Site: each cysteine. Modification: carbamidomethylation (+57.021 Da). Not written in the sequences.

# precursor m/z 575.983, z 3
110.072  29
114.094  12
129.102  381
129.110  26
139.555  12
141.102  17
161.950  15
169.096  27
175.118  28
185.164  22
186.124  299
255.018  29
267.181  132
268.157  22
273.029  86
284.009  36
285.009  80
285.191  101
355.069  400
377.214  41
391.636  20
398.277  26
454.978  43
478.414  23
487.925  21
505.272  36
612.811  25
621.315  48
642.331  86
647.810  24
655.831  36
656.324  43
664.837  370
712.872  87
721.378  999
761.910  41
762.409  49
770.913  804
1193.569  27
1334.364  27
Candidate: GKVISSREQVHQTTR (0.99)
Elemental formula: C71H124N26O24 | Theoretical neutral mass: 1724.9282 Da | Matched intensity: 71% | Protein match: Keratin, type I cytoskeletal 17 (KRT17, Q04695) | Residues: 418-432 | Neutral mass: 1724.927 Da | Order taken from the database: G1-K2, S6-V10
Assignments:
* 175.118 = y1 +R
* 377.214 = y3 +TT
* 505.272 = y4 +Q
* 642.331 = y5 +H
* 621.315 = y10++
* 664.837 = y11++ +S
* 721.378 = y12++ +I
* 770.913 = y13++ +V
* 186.124 = b2 +GK
* 285.191 = b3 +V
* 398.277 = b4 +I
* 612.811 = y10-NH3++
* 655.831 = y11-H2O++
* 656.324 = y11-NH3++
* 712.872 = y12-NH3++
* 761.910 = y13-H2O++
* 169.096 = b2-NH3
* 267.181 = b3-H2O
* 110.072 = H immonium
* 762.409 = y13-H2O++ 13C

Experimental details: Sampled organism(s): Homo sapiens. Method used for fragmentation: HCD.